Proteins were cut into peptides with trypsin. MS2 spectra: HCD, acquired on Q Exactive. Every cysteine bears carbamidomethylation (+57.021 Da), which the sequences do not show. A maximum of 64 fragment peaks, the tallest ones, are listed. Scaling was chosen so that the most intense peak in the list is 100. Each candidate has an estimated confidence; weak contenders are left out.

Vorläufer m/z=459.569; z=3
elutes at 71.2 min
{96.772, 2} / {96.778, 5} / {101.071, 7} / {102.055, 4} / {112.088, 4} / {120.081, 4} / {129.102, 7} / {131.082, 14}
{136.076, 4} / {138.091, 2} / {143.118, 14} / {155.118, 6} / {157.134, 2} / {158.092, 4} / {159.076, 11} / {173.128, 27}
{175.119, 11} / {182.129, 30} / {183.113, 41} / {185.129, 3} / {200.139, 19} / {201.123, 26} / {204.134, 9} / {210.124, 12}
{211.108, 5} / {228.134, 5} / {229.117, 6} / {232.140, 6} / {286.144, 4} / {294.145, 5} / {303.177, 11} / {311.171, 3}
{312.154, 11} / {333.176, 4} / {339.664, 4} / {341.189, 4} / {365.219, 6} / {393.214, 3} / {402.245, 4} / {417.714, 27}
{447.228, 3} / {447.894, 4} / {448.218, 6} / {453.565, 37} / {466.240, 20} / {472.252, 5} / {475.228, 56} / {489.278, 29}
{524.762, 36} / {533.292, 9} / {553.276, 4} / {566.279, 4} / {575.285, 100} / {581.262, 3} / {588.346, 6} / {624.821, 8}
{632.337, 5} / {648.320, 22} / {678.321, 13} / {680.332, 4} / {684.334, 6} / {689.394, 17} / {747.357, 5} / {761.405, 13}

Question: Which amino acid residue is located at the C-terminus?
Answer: Arginine, symbol R.

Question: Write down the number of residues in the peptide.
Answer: A total of 12 residues.

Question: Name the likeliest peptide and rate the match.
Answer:
* QVTVDRPDYAGR, probability 99%

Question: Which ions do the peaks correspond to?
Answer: {"101.071": "a1", "112.088": "imm R-NH3", "136.076": "imm Y", "158.092": "y1-NH3", "173.128": "int. VT-CO", "175.119": "y1", "183.113": "int. VT-H2O", "200.139": "a2", "201.123": "int. VT", "210.124": "b2-H2O", "211.108": "b2-NH3", "228.134": "b2", "232.140": "y2", "303.177": "y3", "311.171": "b3-H2O", "312.154": "b3-NH3", "339.664": "y6++", "341.189": "b6-H2O++", "417.714": "y7++", "447.228": "b8-H2O++", "453.565": "prec-H2O+++", "466.240": "y4", "472.252": "int. TVDR", "475.228": "y8++", "524.762": "y9++", "566.279": "y10-H2O++", "575.285": "y10++", "581.262": "y5", "624.821": "y11++", "678.321": "y6"}

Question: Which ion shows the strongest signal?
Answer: The peak at m/z 575.285 is the ion y10++, which here means the last 10 residues (TVDRPDYAGR), charge 2+.